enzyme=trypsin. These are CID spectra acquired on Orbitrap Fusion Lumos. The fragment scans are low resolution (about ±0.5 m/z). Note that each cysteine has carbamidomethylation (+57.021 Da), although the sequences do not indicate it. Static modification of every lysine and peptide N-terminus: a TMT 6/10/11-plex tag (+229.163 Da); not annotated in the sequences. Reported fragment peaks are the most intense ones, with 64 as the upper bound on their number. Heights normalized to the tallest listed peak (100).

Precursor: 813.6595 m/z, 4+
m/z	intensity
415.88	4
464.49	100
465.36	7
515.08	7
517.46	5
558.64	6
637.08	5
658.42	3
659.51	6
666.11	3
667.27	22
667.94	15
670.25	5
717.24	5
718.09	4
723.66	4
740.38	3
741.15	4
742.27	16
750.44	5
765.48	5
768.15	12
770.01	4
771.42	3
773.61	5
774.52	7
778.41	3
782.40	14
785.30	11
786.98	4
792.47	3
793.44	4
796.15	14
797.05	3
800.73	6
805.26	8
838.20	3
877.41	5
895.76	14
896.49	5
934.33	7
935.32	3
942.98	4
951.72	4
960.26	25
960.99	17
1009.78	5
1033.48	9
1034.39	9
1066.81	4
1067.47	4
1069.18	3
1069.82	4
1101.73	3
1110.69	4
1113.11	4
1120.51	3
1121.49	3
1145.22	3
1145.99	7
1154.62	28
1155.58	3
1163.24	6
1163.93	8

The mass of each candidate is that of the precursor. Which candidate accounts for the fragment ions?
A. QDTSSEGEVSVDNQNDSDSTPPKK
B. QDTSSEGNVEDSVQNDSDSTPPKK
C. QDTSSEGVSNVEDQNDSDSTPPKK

The answer is QDTSSEGVSNVEDQNDSDSTPPKK, option C.

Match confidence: 99%
Peak annotations:
y4^2: 464.49
b6: 877.41
y12^2: 895.76
b7: 934.33
b7+i: 935.32
y13^2: 960.26
b8: 1033.48
b9: 1120.51